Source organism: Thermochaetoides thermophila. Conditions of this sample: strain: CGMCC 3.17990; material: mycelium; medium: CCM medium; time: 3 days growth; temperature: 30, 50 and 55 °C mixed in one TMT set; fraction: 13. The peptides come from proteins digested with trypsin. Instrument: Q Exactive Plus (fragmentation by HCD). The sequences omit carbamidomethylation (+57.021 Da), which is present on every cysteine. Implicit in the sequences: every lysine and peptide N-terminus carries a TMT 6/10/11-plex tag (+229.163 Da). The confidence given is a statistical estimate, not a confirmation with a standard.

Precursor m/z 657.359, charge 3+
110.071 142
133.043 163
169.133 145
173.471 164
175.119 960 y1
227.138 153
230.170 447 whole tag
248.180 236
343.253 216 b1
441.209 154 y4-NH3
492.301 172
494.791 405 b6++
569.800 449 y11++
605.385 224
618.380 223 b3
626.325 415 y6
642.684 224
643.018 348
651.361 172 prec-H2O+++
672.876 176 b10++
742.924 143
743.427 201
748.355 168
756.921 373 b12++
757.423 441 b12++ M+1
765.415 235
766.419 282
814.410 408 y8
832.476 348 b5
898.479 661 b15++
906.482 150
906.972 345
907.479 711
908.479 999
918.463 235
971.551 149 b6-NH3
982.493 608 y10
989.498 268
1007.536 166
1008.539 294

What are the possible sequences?
#1 LFQVDRPASTPAPADR (prob. 0.99)

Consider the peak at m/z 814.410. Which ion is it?
Assignment for m/z 814.410: y8, i.e. the last 8 residues (STPAPADR), charge 1+.

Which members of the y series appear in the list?
y1, y6, y8, y10 and y11.